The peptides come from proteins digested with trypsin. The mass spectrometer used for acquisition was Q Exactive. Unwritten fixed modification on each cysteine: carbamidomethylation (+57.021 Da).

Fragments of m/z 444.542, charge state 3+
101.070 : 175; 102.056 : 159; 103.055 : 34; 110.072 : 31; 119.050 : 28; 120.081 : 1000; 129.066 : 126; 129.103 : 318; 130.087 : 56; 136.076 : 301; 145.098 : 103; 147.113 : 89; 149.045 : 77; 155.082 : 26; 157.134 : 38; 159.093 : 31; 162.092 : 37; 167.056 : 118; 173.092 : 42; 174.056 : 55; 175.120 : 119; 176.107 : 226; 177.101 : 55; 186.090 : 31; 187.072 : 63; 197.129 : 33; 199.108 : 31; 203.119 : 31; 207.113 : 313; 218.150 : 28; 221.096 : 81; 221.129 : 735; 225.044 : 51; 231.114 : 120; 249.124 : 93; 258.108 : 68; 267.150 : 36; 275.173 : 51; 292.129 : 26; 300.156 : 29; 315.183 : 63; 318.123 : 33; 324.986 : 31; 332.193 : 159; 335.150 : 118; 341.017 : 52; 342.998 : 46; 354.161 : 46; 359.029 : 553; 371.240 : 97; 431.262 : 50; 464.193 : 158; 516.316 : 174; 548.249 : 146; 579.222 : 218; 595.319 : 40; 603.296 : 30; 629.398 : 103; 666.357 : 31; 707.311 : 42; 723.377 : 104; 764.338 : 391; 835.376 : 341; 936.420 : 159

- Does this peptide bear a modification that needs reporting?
  No, none.

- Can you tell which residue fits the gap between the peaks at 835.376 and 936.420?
  That is a gap of 101.044, so it matches threonine (T) (residue mass 101.048).

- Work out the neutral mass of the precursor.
  That works out to 1330.604 Da: (m/z − 1.00728) × 3.

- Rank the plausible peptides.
  1. TFFTAGKDECR	confident

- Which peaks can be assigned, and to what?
  * 102.056 = imm. E
* 120.081 = imm. F
* 145.098 = internal-TA-CO
* 155.082 = internal-TA-H2O
* 173.092 = internal-TA
* 175.120 = y1
* 221.129 = a2
* 231.114 = b2-H2O
* 249.124 = b2
* 318.123 = y2-NH3
* 335.150 = y2
* 354.161 = y5^2+
* 464.193 = y3
* 579.222 = y4
* 707.311 = y5
* 764.338 = y6
* 835.376 = y7
* 936.420 = y8
Apparently also in the isolation window: AGELALGGAK (2+, m/z 443.76): b2 129.066, y1 147.113, y2 218.150, b3 258.108, y3 275.173, y4 332.193, y6 516.316, y7 629.398